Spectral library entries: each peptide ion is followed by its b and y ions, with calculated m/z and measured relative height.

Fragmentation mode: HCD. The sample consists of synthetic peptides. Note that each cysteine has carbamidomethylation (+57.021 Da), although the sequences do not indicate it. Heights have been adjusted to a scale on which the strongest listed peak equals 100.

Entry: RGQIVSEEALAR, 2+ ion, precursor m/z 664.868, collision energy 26
175.119[100.0] [y1]
214.130[4.1] [b2]
246.156[8.9] [y2]
359.240[3.8] [y3]
430.277[80.0] [y4]
450.233[13.2] [b8++]
455.272[5.7] [b4]
485.751[24.1] [b9++]
542.293[13.3] [b10++]
554.341[14.6] [b5]
559.320[40.1] [y5]
577.812[5.2] [b11++]
641.373[7.5] [b6]
770.416[31.8] [b7]
775.394[9.7] [y7]
874.463[11.5] [y8]
899.458[52.2] [b8]
970.495[33.3] [b9]
1083.579[20.5] [b10]
1154.616[46.4] [b11]
1172.627[31.8] [y11]

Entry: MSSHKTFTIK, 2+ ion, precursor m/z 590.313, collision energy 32
147.113[100.0] [y1]
219.080[10.0] [b2]
260.197[24.2] [y2]
361.245[11.9] [y3]
437.761[41.4] [y7++]
443.171[14.7] [b4]
460.718[7.6] [b8++]
481.277[54.2] [y8++]
508.313[9.4] [y4]
517.260[11.7] [b9++]
524.793[55.0] [y9++]
571.266[21.7] [b5]
609.361[38.5] [y5]
672.313[8.9] [b6]
737.456[41.5] [y6]
819.382[7.6] [b7]
874.515[10.4] [y7]
920.429[31.2] [b8]
961.547[18.2] [y8]
1033.514[26.9] [b9]

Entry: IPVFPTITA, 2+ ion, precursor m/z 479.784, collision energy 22
191.103[85.9] [y2]
655.381[31.2] [b6]
768.465[100.0] [b7]
869.513[18.9] [b8]

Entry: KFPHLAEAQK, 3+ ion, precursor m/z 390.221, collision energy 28
147.113[27.6] [y1]
255.645[25.9] [b4++]
273.648[1.1] [y5++]
275.171[8.6] [y2]
276.171[5.1] [b2]
312.187[12.9] [b5++]
330.190[9.9] [y6++]
346.208[25.2] [y3]
347.705[8.5] [b6++]
373.223[1.6] [b3]
398.719[87.6] [y7++]
412.227[16.5] [b7++]
447.246[78.1] [y8++]
447.745[53.8] [b8++]
475.251[34.1] [y4]
510.282[53.8] [b4]
511.775[7.1] [b9++]
520.780[40.7] [y9++]
546.288[100.0] [y5]
623.366[2.7] [b5]
659.372[43.0] [y6]
694.404[1.7] [b6]
796.431[12.2] [y7]
823.446[4.0] [b7]
893.484[1.2] [y8]
894.483[8.3] [b8]

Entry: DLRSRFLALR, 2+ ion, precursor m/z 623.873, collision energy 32
175.119[21.8] [y1]
229.118[9.6] [b2]
288.203[2.4] [y2]
359.240[1.6] [y3]
385.219[4.3] [b3]
431.767[1.8] [y7++]
444.756[2.8] [b7++]
472.251[1.6] [b4]
472.324[1.0] [y4]
480.275[1.1] [b8++]
509.817[3.5] [y8++]
536.817[10.7] [b9++]
566.359[100.0] [y9++]
619.393[4.5] [y5]
628.353[1.5] [b5]
775.494[0.8] [y6]
862.526[3.3] [y7]
888.505[0.7] [b7]
1072.626[3.9] [b9]

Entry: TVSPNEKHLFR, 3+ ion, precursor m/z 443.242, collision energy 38
175.119[100.0] [y1]
201.123[46.4] [b2]
286.669[19.6] [y4++]
322.187[26.0] [y2]
435.271[36.6] [y3]
472.259[22.7] [y7++]
520.785[38.7] [y8++]
564.301[20.9] [y9++]
572.330[72.4] [y4]
700.425[39.4] [y5]
829.468[27.3] [y6]
943.511[41.7] [y7]

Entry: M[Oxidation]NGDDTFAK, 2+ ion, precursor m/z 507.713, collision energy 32
147.113[69.8] [y1]
218.150[60.6] [y2]
262.086[25.8] [b2]
319.107[4.2] [b3]
365.218[35.8] [y3]
434.134[3.5] [b4]
466.266[49.4] [y4]
549.161[4.3] [b5]
581.293[42.7] [y5]
696.320[28.8] [y6]
753.341[100.0] [y7]
867.384[43.9] [y8]

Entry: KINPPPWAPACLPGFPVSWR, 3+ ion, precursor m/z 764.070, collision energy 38
175.119[12.9] [y1]
274.153[2.9] [y4++]
322.679[3.7] [y5++]
356.229[4.9] [b3]
361.198[2.7] [y2]
448.230[7.0] [y3]
452.756[2.2] [b8++]
473.251[6.4] [y8++]
501.282[2.2] [b9++]
547.299[3.9] [y4]
616.816[2.8] [b11++]
644.352[40.4] [y5]
791.420[6.6] [y6]
833.467[5.6] [b7]
848.441[16.4] [y7]
904.504[23.2] [b8]
945.494[100.0] [y8]
1058.578[5.2] [y9]
1072.594[4.6] [b10]
1218.609[8.9] [y10]
1232.625[4.9] [b11]
1345.708[2.9] [b12]
1386.699[3.0] [y12]

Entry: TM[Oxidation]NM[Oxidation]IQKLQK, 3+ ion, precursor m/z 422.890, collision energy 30
147.113[82.6] [y1]
249.090[37.7] [b2]
258.679[4.5] [y4++]
275.171[33.3] [y2]
322.708[7.3] [y5++]
363.133[33.1] [b3]
379.250[15.5] [y6++]
388.255[70.9] [y3]
440.207[3.2] [b7++]
452.768[32.5] [y7++]
509.789[100.0] [y8++]
510.169[45.6] [b4]
516.350[65.3] [y4]
583.307[52.5] [y9++]
623.253[10.2] [b5]
644.409[62.7] [y5]
751.311[4.6] [b6]
757.493[59.6] [y6]
904.528[4.1] [y7]

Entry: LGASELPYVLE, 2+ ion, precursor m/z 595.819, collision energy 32
148.060[99.1] [y1]
261.145[100.0] [y2]
458.225[27.7] [b5]
571.309[46.1] [b6]
620.329[24.7] [y5]
668.361[21.7] [b7]
831.425[43.0] [b8]
930.493[31.5] [b9]